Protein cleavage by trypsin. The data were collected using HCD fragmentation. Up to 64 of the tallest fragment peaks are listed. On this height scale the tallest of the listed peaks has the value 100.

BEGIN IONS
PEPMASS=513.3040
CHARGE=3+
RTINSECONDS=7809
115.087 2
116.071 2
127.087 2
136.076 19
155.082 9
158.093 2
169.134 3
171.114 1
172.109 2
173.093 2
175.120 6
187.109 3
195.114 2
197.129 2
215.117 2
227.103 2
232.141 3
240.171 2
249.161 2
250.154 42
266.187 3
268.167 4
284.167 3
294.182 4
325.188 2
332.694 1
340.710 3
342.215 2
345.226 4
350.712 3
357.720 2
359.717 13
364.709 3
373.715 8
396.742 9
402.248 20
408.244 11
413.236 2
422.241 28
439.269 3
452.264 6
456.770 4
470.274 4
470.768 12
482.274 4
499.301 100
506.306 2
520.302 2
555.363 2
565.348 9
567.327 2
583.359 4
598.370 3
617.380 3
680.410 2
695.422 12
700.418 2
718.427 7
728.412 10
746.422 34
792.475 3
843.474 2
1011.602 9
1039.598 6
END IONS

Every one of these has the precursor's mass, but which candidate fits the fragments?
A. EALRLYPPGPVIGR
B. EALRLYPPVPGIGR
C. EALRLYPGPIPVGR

Option B, EALRLYPPVPGIGR. Ion matches (b and y): 14 for A, 19 for B and 11 for C.

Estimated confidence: 99%
Peaks accounted for:
* 127.087 = int. PG-CO
* 136.076 = imm(Y)
* 155.082 = int. PG
* 158.093 = y(1)-NH3
* 169.134 = int. PV-CO
* 171.114 = int. GI
* 173.093 = a(2)
* 175.120 = y(1)
* 195.114 = int. PP
* 197.129 = int. PV
* 215.117 = y(2)-NH3
* 232.141 = y(2)
* 250.154 = y(5)++
* 268.167 = int. PGI
* 294.182 = int. PPV
* 325.188 = int. PGIG
* 345.226 = y(3)
* 364.709 = b(6)-H2O++
* 373.715 = b(6)++
* 396.742 = y(8)++
* 402.248 = y(4)
* 413.236 = b(7)-H2O++
* 422.241 = b(7)++
* 452.264 = b(4)-H2O
* 470.274 = b(4)
* 470.768 = b(8)++
* 482.274 = y(5)-NH3
* 499.301 = y(5)
* 520.302 = b(9)++
* 555.363 = a(5)
* 565.348 = b(5)-H2O
* 583.359 = b(5)
* 598.370 = y(6)
* 695.422 = y(7)
* 718.427 = a(6)
* 728.412 = b(6)-H2O
* 746.422 = b(6)
* 792.475 = y(8)
* 843.474 = b(7)
* 1011.602 = a(9)
* 1039.598 = b(9)